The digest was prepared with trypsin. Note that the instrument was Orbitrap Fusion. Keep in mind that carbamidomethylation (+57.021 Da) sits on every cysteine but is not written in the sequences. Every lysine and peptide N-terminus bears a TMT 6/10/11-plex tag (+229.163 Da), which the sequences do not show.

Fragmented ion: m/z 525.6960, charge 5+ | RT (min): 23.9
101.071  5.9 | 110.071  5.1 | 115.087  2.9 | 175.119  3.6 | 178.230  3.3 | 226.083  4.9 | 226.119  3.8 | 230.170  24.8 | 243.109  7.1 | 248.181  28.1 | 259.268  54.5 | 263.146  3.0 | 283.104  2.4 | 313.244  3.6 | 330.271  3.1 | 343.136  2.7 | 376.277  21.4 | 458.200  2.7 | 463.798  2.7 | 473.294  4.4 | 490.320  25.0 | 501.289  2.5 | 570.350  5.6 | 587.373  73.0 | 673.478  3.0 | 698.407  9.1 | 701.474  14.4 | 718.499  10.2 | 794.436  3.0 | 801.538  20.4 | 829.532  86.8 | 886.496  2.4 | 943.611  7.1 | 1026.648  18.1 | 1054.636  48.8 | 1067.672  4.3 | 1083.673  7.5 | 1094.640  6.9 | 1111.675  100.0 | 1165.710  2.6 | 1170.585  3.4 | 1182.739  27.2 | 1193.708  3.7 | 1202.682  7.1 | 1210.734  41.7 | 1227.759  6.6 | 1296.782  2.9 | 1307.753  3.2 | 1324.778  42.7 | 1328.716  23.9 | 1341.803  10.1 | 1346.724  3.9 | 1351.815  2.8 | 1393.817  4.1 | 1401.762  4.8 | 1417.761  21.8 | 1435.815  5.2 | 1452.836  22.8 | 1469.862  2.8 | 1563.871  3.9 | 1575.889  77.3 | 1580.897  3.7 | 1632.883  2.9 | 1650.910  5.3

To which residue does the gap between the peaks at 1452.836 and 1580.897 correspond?
The two peaks differ by 128.061; this matches glutamine (Q), residue mass 128.059.

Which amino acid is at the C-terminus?
It is lysine (K).

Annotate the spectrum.
101.071  imm(Q)
226.119  int(QP)
230.170  tag ion
243.109  int(NQ)
376.277  y1
458.200  int(NQQS)
463.798  b4++
473.294  y2-NH3
490.320  y2
570.350  y3-NH3
587.373  y3
673.478  a2
698.407  y4-NH3
701.474  b2
801.538  a3
829.532  b3
886.496  y6
1026.648  a5
1054.636  b5
1083.673  a6
1094.640  b6-NH3
1111.675  b6
1182.739  a7
1193.708  b7-NH3
1210.734  b7
1296.782  a8
1307.753  b8-NH3
1324.778  b8
1435.815  b9-NH3
1452.836  b9
1563.871  b10-NH3
1580.897  b10
1650.910  b11-NH3

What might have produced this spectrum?
NKQPQGVNQQSAGNQPNK 99%

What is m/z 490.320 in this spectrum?
The peak at m/z 490.320 belongs to y2, i.e. the last 2 residues (NK), charge 1+.

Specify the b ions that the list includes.
b2, b3, b4, b5, b6, b7, b8, b9 and b10.

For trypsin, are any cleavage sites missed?
Missed after K2; count 1.